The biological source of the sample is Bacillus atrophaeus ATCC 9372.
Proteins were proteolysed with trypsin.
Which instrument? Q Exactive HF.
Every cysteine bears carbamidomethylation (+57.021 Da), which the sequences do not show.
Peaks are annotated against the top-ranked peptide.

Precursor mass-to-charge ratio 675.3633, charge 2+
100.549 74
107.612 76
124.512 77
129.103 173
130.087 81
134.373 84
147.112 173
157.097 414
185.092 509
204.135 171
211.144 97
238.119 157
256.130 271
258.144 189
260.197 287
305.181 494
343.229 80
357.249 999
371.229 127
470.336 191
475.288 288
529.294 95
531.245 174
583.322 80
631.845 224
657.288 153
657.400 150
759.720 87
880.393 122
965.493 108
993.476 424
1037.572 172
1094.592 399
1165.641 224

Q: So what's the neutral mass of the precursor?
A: Multiplying (m/z − 1.00728) by 2 gives a neutral mass of 1348.712 Da.

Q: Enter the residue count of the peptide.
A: 14 residues long.

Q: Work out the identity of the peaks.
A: y(3) (357.25), b(2) (185.09), b(11) (993.48), a(2) (157.10), y(11) (1094.59), y(2) (260.20), b(3) (256.13), y(13)(2+) (631.85), y(12) (1165.64), y(4) (470.34), y(1)-H2O (129.10), y(1) (147.11), y(10) (1037.57), b(3)-H2O (238.12), b(10) (880.39), LP internal (211.14), y(1)-NH3 (130.09), y(12)(2+) (583.32)

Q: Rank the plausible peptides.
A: {"SPAGGGQSTHLPLK": "secure"}